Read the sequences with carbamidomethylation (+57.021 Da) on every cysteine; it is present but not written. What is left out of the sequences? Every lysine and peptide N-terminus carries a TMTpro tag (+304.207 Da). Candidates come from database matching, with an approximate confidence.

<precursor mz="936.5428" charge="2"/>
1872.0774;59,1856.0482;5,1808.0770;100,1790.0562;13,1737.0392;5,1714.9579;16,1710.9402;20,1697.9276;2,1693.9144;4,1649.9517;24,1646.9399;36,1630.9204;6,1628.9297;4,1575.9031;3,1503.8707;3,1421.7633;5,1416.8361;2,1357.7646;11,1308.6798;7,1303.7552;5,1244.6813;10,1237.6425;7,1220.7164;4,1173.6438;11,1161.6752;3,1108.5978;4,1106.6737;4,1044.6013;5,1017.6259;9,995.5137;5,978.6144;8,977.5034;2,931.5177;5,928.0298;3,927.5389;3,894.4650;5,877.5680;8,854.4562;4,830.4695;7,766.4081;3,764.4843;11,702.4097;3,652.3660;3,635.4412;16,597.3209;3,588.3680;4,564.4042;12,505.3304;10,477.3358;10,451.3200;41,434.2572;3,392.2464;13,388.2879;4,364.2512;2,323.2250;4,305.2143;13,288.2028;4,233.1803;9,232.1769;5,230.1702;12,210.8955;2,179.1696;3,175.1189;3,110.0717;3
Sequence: SIM[Oxidation]NQTLEAIK
Confidence: confident
Alternatives: none found
Mods: oxidation on M3 | Formula: C69[13C]14H144N16[15N]4O25S | Calculated monoisotopic mass: 1871.0683 Da | Matched intensity: 51% | Bond coverage: 10 of 10 | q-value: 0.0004 | Protein match: Small ribosomal subunit protein uS7m (MRPS7, A0A9F2R2C2)
Peak assignments: 1872.0774: parent | 451.3200: y1 | 635.4412: y3 | 305.2143: cleaved tag | 392.2464: b1 | 564.4042: y2 | 1173.6438: b8-CH4SO | 764.4843: y4 | 1357.7646: b10-CH4SO | 505.3304: b2 | 1244.6813: b9-CH4SO | 477.3358: a2 | 978.6144: y6 | 877.5680: y5 | 1308.6798: b9 | 1237.6425: b8 | 830.4695: b5-CH4SO | 931.5177: b6-CH4SO | 1303.7552: y9-CH4SO | 1044.6013: b7-CH4SO | 1421.7633: b10 | 894.4650: b5 | 995.5137: b6 | 1220.7164: y8 | 1108.5978: b7 | 1106.6737: y7 | 588.3680: b3-CH4SO | 928.0298: parent-NH3^2 | 652.3660: b3 | 766.4081: b4 | 702.4097: b4-CH4SO | 927.5389: parent-H2O^2 | 364.2512: a1 | 977.5034: b6-H2O | 1416.8361: y10-CH4SO

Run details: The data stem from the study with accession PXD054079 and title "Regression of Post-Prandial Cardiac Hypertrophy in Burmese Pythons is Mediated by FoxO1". Sample source (organism): Python bivittatus. Experimental condition: material: heart ventricle tissue; mixed: pooled feeding timepoints (TMT multiplex). The protease used was trypsin. The instrument used was Q Exactive HF-X. Fragment peaks have been charge-reduced to 1+ wherever their charge could be determined.